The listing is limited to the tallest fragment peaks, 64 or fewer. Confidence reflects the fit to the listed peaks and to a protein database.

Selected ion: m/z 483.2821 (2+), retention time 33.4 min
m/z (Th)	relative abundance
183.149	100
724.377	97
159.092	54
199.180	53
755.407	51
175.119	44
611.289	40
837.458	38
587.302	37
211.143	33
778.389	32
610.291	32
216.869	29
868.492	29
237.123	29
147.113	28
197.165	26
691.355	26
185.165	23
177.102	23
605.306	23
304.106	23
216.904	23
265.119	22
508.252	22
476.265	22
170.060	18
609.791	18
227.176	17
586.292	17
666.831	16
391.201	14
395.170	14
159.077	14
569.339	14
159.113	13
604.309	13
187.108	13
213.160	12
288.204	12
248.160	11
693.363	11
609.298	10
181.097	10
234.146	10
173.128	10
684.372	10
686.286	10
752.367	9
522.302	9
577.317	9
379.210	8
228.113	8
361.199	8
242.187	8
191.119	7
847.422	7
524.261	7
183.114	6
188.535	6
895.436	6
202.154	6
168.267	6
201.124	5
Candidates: {"KIISYWR": "secure, 99%"}
Chemical formula: C47H72N12O10
Error: +0.2 ppm
Share of listed intensity explained: 22%
Bonds covered: 6 of 6
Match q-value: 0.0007
Protein's organism: Bos taurus
Observed mass: 964.550 Da
Assignments: y5 724.377, immonium W 159.092, y1 175.119, y4 611.289, y6 837.458, y2 361.199, b2 242.187, y3 524.261

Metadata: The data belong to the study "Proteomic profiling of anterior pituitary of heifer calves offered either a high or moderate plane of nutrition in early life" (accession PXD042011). The sample was taken from Bos taurus. Recorded for this sample: material: anterior pituitary; time: 21 weeks of age. Digestion: trypsin. Spectra from Q Exactive HF, fragmentation method HCD.